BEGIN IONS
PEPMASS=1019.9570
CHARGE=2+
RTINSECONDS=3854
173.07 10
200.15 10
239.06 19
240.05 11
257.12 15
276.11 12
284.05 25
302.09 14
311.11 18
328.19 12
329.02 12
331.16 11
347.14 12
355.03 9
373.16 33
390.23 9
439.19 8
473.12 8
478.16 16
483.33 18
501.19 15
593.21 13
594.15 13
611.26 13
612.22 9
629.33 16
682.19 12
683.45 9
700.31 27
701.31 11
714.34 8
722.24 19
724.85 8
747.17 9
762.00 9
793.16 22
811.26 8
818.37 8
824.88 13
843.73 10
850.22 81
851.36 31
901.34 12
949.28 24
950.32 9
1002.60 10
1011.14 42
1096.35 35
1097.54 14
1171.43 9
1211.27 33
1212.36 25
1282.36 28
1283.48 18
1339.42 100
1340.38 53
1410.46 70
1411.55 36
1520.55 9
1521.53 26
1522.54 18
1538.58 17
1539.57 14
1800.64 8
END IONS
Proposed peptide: ATEAQQAGADFVGAEDMAEK, confident
Modifications: none
Molecular formula: C84H131N23O34S
Calculated monoisotopic mass: 2037.8949 Da
Error: +2.2 ppm
Explained intensity: 78%
Source protein: Large ribosomal subunit protein uL1 (rplA, D6GQ79)
Protein positions: 84-103
Species: Filifactor alocis
Neutral mass: 2037.899 Da
Explained peaks: b2 = 173.07; y2 = 276.11; b3-H2O = 284.05; b3 = 302.09; y3 = 347.14; b4-H2O = 355.03; b4 = 373.16; a5 = 473.12; y4 = 478.16; b5 = 501.19; y5 = 593.21; b6-H2O = 611.26; b7-H2O = 682.19; b7 = 700.31; b7 isotope = 701.31; y6 = 722.24; y7 = 793.16; b9-NH3 = 811.26; y16-H2O++ = 824.88; y8 = 850.22; y8 isotope = 851.36; y9 = 949.28; y9 isotope = 950.32; prec-H2O++ = 1011.14; y10 = 1096.35; y10 isotope = 1097.54; b12-H2O = 1171.43; y11 = 1211.27; y11 isotope = 1212.36; y12 = 1282.36; y12 isotope = 1283.48; y13 = 1339.42; y13 isotope = 1340.38; y14 = 1410.46; y14 isotope = 1411.55; y15-H2O = 1520.55; y15-NH3 = 1521.53; y15-NH3 isotope = 1522.54; y15 = 1538.58; y15 isotope = 1539.57

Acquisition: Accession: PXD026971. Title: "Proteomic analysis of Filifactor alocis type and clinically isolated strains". Organism of origin: Filifactor alocis. Sample conditions: material: cells; medium: fastidious anaerobe agar; time: 3 days; extract: tryptic digest (PreOmics iST). Protease for the digest: trypsin. The instrument in this experiment was Orbitrap Fusion; ions were fragmented by HCD. Fragments were measured at unit resolution, so match them within 0.5 m/z.